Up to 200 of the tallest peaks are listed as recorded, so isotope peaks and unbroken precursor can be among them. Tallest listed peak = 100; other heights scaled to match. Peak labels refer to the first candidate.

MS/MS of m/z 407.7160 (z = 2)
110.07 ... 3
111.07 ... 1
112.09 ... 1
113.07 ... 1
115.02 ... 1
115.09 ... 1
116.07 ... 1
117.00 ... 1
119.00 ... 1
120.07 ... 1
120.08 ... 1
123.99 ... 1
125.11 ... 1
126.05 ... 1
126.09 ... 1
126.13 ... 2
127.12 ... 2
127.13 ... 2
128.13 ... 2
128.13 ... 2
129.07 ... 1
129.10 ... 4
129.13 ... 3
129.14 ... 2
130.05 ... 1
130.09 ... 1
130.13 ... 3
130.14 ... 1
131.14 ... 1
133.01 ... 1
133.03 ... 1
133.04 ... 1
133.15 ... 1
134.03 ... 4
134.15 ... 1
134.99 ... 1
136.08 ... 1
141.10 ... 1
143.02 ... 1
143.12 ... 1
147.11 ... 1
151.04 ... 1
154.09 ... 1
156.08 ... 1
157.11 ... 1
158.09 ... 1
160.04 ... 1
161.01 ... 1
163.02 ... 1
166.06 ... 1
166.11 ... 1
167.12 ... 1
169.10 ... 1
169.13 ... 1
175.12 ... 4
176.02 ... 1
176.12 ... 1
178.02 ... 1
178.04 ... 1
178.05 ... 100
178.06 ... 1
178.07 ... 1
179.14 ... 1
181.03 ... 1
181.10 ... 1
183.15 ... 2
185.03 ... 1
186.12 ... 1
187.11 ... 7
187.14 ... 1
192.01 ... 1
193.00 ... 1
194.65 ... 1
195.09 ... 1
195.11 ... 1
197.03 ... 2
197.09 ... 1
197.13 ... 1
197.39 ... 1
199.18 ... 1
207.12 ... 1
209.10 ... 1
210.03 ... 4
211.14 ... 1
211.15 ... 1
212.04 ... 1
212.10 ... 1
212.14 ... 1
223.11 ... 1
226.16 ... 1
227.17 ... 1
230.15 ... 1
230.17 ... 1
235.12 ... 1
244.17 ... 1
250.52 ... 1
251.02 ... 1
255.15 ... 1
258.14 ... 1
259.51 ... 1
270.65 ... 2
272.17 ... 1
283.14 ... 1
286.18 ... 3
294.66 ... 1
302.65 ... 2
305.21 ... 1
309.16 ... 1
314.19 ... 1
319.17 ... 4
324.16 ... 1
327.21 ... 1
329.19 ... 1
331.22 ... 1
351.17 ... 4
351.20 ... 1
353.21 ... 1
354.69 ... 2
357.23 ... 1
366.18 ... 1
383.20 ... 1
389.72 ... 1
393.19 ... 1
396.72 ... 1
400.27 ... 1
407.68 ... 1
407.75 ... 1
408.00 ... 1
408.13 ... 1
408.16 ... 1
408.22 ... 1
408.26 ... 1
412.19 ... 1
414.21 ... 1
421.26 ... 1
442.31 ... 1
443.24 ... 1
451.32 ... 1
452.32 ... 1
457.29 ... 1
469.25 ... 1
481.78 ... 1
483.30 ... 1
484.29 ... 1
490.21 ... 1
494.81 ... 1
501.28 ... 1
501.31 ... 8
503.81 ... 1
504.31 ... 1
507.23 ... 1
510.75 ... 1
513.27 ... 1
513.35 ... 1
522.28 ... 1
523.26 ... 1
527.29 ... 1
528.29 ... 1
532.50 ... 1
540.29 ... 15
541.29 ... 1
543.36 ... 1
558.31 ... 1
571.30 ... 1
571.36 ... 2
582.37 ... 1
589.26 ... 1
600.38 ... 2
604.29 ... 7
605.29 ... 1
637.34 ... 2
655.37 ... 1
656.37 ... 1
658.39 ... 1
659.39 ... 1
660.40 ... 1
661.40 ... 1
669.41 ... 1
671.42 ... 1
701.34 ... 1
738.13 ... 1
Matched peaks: y1 +R at 175.12, y3 +AM(+15.99) at 393.19, y4 +N at 507.23, y5 +P at 604.29, y5^2 at 302.65, y6 +P at 701.34, y6^2 at 351.17, b2 +LP at 211.14, y1-H2O at 157.11, y1-NH3 at 158.09, y3-CH4SO at 329.19, y4-CH4SO at 443.24, y4-NH3 at 490.21, y5-CH4SO at 540.29, y5-CH4SO^2 at 270.65, y6-CH4SO at 637.34, y6-CH4SO^2 at 319.17, a2 at 183.15, Imm-R-NH3 at 112.09, y1+i at 176.12, y5-CH4SO+i at 541.29, y5+i at 605.29
Peptide: LPPNAM(+15.99)R
Match confidence: 90%
Molecular formula: C34H59N11O10S
Calculated mass: 813.4167 Da
Explained intensity: 19%
Protein: Enoyl-CoA delta isomerase 2 (Eci2, Q9WUR2)

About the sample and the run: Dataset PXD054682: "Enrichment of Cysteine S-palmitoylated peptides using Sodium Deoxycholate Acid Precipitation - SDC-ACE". The study covers Acyrthosiphon pisum and Mus musculus. Experimental condition: material: tissue membrane protein fraction (pooled TMT mix of six tissues); tmt channels: kidney, heart, brain, liver, brown adipose tissue, white adipose tissue (2 replicates each), tissue mixture; extract: SDC-ACE enriched de-palmitoylated peptides; method: TMTpro labelling, high pH RP fractionation, Orbitrap Exploris 480, HCD; fraction: high pH fraction 03. Proteolysis was carried out with trypsin. Fragmentation was carried out by HCD.